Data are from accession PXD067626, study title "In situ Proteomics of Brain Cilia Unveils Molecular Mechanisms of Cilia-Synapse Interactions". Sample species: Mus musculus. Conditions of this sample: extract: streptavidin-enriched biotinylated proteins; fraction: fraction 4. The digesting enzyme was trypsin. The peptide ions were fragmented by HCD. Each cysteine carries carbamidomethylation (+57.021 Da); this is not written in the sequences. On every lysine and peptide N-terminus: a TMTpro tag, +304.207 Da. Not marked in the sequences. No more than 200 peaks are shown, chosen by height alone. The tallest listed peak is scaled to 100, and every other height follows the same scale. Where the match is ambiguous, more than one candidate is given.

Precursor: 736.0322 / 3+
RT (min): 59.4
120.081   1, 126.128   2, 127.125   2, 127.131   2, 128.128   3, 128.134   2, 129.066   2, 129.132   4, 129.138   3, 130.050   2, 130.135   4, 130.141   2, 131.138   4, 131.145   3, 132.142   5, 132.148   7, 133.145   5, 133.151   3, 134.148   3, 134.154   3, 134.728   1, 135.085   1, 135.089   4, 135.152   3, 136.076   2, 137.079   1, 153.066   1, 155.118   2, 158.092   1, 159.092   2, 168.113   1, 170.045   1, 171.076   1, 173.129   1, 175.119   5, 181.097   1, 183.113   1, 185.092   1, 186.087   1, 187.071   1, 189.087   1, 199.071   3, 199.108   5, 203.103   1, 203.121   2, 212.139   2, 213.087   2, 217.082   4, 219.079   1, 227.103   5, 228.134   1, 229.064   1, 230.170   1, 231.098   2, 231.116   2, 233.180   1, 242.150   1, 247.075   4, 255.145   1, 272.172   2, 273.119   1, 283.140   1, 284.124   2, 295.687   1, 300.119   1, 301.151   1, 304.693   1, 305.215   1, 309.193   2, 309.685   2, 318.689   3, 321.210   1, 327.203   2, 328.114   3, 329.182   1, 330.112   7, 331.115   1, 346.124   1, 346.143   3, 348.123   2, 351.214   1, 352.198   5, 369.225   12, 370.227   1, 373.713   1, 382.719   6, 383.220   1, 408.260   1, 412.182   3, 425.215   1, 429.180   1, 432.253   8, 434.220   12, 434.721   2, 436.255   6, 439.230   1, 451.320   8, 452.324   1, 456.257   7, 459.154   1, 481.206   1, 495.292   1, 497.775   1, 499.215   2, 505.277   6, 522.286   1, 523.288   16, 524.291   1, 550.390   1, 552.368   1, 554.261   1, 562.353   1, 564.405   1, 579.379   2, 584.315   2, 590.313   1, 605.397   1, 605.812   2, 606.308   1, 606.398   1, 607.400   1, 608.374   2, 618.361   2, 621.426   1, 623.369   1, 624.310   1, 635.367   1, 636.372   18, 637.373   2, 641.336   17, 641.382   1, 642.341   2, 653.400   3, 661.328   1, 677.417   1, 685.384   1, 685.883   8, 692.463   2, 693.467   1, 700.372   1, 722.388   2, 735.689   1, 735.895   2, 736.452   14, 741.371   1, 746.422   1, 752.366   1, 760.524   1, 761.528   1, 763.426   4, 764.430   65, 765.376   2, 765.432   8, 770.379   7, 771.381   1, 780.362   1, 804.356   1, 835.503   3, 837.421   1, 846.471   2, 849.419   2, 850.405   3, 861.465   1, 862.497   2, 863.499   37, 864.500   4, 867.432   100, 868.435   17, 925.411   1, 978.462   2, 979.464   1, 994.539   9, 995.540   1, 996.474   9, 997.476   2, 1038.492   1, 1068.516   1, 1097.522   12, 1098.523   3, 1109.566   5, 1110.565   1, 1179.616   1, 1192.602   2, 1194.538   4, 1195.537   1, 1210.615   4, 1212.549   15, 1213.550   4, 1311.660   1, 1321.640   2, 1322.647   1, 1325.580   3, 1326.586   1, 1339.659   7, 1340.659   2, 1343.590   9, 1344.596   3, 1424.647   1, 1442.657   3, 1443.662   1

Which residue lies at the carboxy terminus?
That is arginine (R).

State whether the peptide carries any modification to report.
No.

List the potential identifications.
1. MSLQVMDTEPEGQSPPR, confident

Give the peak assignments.
- y1, 175.12
- y2, 272.17
- y3, 369.23
- y4, 456.26
- y5, 584.32
- y6, 641.34
- y7, 770.38
- y8, 867.43
- y8++, 434.22
- y9, 996.47
- y10, 1097.52
- y11, 1212.55
- y12, 1343.59
- y13, 1442.66
- b1, 436.26
- b2, 523.29
- b3, 636.37
- b4, 764.43
- b5, 863.50
- b6, 994.54
- b7, 1109.57
- b8, 1210.62
- b9, 1339.66
- y1-NH3, 158.09
- y2-NH3, 255.15
- y3-H2O, 351.21
- y3-NH3, 352.20
- y4-NH3, 439.23
- y6-NH3, 624.31
- y7-H2O, 752.37
- y8-H2O, 849.42
- y8-NH3, 850.41
- y8-H2O++, 425.22
- y9-H2O, 978.46
- y11-H2O, 1194.54
- y12-H2O, 1325.58
- y13-H2O, 1424.65
- b2-H2O, 505.28
- b3-H2O, 618.36
- b4-H2O, 746.42
- b5-NH3, 846.47
- b8-H2O, 1192.60
- b9-H2O, 1321.64
- a1, 408.26
- a2, 495.29
- a3, 608.37
- a5, 835.50
- a9, 1311.66
- internal SP, 185.09
- internal GQ, 186.09
- internal EG, 187.07
- internal DT-CO, 189.09
- internal DT-H2O, 199.07
- internal EP-CO, 199.11
- internal TE-CO, 203.10
- internal VM-CO, 203.12
- internal TE-H2O, 213.09
- internal DT, 217.08
- internal MD-CO, 219.08
- internal EP, 227.10
- internal QV, 228.13
- internal TE, 231.10
- internal VM, 231.12
- internal LQ, 242.15
- internal MD, 247.08
- internal GQS, 273.12
- internal PEG, 284.12
- internal DTE-H2O, 328.11
- internal SLQ, 329.18
- internal MDT-H2O, 330.11
- internal DTE, 346.12
- internal VMD, 346.14
- internal MDT, 348.12
- internal PEGQ, 412.18
- internal PEGQS, 499.22
- cleaved tag, 305.22
- tag reporter, 126.13
- tag reporter, 127.13
- tag reporter, 127.13
- tag reporter, 128.13
- tag reporter, 128.13
- tag reporter, 129.13
- tag reporter, 129.14
- tag reporter, 130.14
- tag reporter, 130.14
- tag reporter, 131.14
- tag reporter, 131.15
- tag reporter, 132.14
- tag reporter, 132.15
- tag reporter, 133.15
- tag reporter, 133.15
- tag reporter, 134.15
- tag reporter, 134.15
- tag reporter, 135.15
- internal MDT-H2O 13C, 331.12
- y3 13C, 370.23
- y8++ 13C, 434.72
- b2 13C, 524.29
- b3 13C, 637.37
- y6 13C, 642.34
- b4 13C, 765.43
- y7 13C, 771.38
- b5 13C, 864.50
- y8 13C, 868.44
- y9-H2O 13C, 979.46
- b6 13C, 995.54
- y9 13C, 997.48
- y10 13C, 1098.52
- b7 13C, 1110.57
- y11-H2O 13C, 1195.54
- y11 13C, 1213.55
- b9-H2O 13C, 1322.65
- y12-H2O 13C, 1326.59
- b9 13C, 1340.66
- y12 13C, 1344.60
- y13 13C, 1443.66

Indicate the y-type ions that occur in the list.
y1, y2, y3, y4, y5, y6, y7, y8, y9, y10, y11, y12 and y13.

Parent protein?
Phospholipid phosphatase-related protein type 4 (Plppr4, Q7TME0), residues 461 to 477.